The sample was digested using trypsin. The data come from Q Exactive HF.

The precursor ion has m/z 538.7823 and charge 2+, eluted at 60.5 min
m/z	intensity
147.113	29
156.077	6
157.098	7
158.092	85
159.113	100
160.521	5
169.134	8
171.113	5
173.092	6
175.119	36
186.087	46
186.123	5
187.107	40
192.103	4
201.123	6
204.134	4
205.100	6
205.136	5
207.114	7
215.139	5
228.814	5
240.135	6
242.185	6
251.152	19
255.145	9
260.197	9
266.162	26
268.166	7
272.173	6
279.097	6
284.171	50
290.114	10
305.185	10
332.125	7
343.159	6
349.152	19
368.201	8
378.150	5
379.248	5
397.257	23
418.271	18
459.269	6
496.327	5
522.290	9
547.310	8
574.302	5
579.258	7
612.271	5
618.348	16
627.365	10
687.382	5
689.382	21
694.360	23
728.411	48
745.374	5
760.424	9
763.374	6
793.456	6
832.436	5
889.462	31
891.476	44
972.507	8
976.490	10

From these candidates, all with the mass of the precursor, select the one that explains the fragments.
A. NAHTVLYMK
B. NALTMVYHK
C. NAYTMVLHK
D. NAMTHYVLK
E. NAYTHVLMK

NAYTMVLHK, labeled C. Matched b and y fragment ions: 3 for A, 4 for B, 9 for C, 5 for D and 6 for E.

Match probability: 0.99
Peak assignments:
147.11	y1
284.17	y2
397.26	y3
496.33	y4
627.37	y5
728.41	y6
891.48	y7
186.09	b2
349.15	b3
266.16	y2-H2O
379.25	y3-H2O
332.13	b3-NH3
158.09	a2